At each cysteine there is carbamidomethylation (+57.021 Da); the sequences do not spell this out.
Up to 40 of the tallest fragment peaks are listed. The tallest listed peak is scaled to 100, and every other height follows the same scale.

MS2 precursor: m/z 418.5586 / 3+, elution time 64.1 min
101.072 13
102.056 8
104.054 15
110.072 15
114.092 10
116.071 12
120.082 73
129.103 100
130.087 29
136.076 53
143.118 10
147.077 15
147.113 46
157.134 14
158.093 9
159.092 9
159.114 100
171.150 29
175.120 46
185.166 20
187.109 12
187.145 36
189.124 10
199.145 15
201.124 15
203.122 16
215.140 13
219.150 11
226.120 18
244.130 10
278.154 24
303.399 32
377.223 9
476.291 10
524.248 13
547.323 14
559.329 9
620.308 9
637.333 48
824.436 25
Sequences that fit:
1. SVDKGYQVVMK | very strong
PTMs: none; Theoretical neutral mass: 1252.6486 Da; Precursor mass error: +4.3 ppm; Matched intensity: 46%; Bonds covered: 7 of 10; From protein: Trifunctional enzyme subunit alpha, mitochondrial (Mtpalpha, Q9V397); Residues: 392-402; Organism: Drosophila melanogaster; Precursor neutral mass: 1252.654 Da; Peptide ends: one end was not made by the enzyme
Interpreted peaks: 101.072 -> Q immonium; 104.054 -> M immonium; 129.103 -> y1-H2O; 130.087 -> y1-NH3; 136.076 -> Y immonium; 147.113 -> y1; 159.114 -> a2; 187.109 -> b2; 244.130 -> b5^2; 278.154 -> y2; 377.223 -> y3; 476.291 -> y4; 824.436 -> y7

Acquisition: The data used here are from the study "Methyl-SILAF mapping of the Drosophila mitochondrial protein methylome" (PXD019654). The sample was obtained from Drosophila melanogaster. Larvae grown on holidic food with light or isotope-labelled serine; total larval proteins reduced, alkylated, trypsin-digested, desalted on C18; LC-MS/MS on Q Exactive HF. Cleaved with trypsin. Fragmentation: HCD.